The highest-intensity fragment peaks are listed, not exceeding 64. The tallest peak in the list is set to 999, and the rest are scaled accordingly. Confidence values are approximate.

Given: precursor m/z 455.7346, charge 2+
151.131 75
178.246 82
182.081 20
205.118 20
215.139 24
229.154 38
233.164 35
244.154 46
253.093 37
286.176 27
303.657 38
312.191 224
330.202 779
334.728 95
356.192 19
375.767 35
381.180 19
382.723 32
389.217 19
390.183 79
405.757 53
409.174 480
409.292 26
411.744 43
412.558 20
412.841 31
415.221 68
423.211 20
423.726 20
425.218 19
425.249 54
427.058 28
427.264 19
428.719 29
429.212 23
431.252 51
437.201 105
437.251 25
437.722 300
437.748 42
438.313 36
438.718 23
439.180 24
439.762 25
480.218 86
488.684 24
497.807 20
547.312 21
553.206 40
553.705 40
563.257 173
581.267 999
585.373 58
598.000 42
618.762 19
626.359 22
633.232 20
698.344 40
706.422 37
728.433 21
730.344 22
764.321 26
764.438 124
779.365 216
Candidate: DHNLTPTL (99%)
Modified residues: none
Calculated monoisotopic mass: 909.4556 Da
Matched intensity: 51%
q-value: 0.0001
Source protein: Zinc finger MYM-type protein 4 (ZMYM4, Q5VZL5)
Position in protein: 42-49
Peak assignments:
151.131 75 unknown
178.246 82 unknown
182.081 20 unknown
205.118 20 unknown
215.139 24 y2-H2O+
229.154 38 unknown
233.164 35 unknown
244.154 46 unknown
253.093 37 b2+
286.176 27 unknown
303.657 38 unknown
312.191 224 y3-H2O+
330.202 779 y3+
334.728 95 unknown
356.192 19 unknown
375.767 35 unknown
381.180 19 b7-H2O++
382.723 32 unknown
389.217 19 y7-H2O++
390.183 79 b7++
405.757 53 unknown
409.174 480 unknown
409.292 26 unknown
411.744 43 unknown
412.558 20 unknown
412.841 31 unknown
415.221 68 unknown
423.211 20 unknown
423.726 20 unknown
425.218 19 unknown
425.249 54 unknown
427.058 28 unknown
427.264 19 unknown
428.719 29 unknown
429.212 23 unknown
431.252 51 y4+
437.201 105 unknown
437.251 25 unknown
437.722 300 unknown
437.748 42 unknown
438.313 36 unknown
438.718 23 unknown
439.180 24 unknown
439.762 25 unknown
480.218 86 b4+
488.684 24 unknown
497.807 20 unknown
547.312 21 unknown
553.206 40 unknown
553.705 40 unknown
563.257 173 b5-H2O+
581.267 999 b5+
585.373 58 unknown
598.000 42 unknown
618.762 19 unknown
626.359 22 unknown
633.232 20 unknown
698.344 40 unknown
706.422 37 unknown
728.433 21 unknown
730.344 22 unknown
764.321 26 unknown
764.438 124 unknown
779.365 216 b7+

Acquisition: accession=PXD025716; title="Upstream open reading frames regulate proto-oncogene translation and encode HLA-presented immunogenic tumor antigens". The biological material was derived from Homo sapiens. No enzymatic digestion preceded the measurement of these peptides. Fragmentation: CID.